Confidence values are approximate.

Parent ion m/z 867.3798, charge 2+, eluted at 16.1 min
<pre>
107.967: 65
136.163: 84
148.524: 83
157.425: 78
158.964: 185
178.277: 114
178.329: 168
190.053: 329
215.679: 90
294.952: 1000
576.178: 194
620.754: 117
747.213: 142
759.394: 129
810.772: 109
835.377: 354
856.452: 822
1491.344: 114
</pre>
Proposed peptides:
* [+42.0106]-M[+15.9949]EDDTDLPPERETK: 60%
Assignments: 856.45 (y7), 835.38 (p-CH4SO(2+)), 190.05 (b1), 747.21 (b6-H2O), 759.39 (y6)

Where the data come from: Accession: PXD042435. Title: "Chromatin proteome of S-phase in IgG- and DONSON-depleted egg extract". Biological source: Xenopus laevis. Recorded for this sample: material: egg extract replicating chromatin; fraction: band 03. Cleavage enzyme: trypsin. The instrument was Orbitrap Fusion Lumos.